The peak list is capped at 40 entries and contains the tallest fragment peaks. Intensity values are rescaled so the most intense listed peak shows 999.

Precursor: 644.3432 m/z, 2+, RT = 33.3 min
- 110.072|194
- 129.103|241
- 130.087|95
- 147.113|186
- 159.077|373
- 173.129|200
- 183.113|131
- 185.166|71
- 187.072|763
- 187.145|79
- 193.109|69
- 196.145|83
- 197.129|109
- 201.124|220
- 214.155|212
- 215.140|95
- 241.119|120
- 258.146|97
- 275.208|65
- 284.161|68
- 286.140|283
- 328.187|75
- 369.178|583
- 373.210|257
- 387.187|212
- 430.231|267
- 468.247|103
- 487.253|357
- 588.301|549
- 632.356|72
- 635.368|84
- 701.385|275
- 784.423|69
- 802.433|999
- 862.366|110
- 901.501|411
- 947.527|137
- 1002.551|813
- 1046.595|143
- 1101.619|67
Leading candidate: DAVTVTITGGPEK
Assignment confidence: very strong
Close rivals: nothing close
Formula: C55H94N14O21 | Precursor mass error: +0.0 ppm | Share of listed intensity explained: 84% | From protein: glutamate--tRNA ligase (FUG_LOCUS542030, A0A4U9F0U5) | Protein positions: 434-446 | Protein's organism: Gibberella zeae | Precursor neutral mass: 1286.672 Da
Peak labels: y8 (802.433), y10 (1002.551), b2 (187.072), b4-H2O (369.178), y6 (588.301), y9 (901.501), a2 (159.077), y5 (487.253), b3 (286.140), y7 (701.385), y4 (430.231), y3 (373.210), y1-H2O (129.103), int(VT) (201.124), b4 (387.187), int(VT-CO) (173.129), y1 (147.113), int(VT-H2O) (183.113), int(TI-H2O) (197.129), b5-H2O (468.247), a3 (258.146), int(TI) (215.140), y1-NH3 (130.087), int(TI-CO) (187.145), y8-H2O (784.423), y11 (1101.619)

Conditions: The sample was sourced from Fusarium graminearum. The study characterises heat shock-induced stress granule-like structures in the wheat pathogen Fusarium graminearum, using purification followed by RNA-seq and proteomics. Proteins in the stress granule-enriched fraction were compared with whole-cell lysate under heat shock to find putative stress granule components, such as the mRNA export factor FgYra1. Sample details: extract: stress granule-enriched fraction. For digestion, trypsin was used. Analysis was carried out on Q Exactive.